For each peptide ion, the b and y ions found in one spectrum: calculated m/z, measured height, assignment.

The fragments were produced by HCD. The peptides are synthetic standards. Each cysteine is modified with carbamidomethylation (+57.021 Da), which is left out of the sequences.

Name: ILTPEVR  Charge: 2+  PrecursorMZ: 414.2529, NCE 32
175.119 159 y1
227.175 376 b2
250.645 291 y4²⁺
274.187 478 y2
301.169 52 y5²⁺
328.223 42 b3
403.230 118 y3
500.283 793 y4
601.330 999 y5
714.414 359 y6

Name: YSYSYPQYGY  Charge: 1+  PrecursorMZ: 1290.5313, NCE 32
182.081 59 y1
239.103 107 y2
251.103 173 b2
402.166 169 y3
414.166 73 b3
501.198 73 b4
530.225 73 y4
627.277 999 y5
664.261 23 b5
790.341 91 y6
889.373 14 b7

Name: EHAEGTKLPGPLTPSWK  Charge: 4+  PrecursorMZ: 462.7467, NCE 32
147.113 161 y1
259.142 374 y4²⁺
267.109 313 b2
309.666 60 y5²⁺
333.192 279 y2
338.146 137 b3
414.734 7 y7²⁺
420.224 255 y3
433.722 38 b8²⁺
467.188 50 b4
482.248 11 b9²⁺
510.759 984 b10²⁺
517.277 999 y4
524.210 24 b5
559.285 82 b11²⁺
615.828 96 b12²⁺
618.325 264 y5
625.258 68 b6
731.409 52 y6
753.353 46 b7
851.433 35 b16²⁺
866.437 52 b8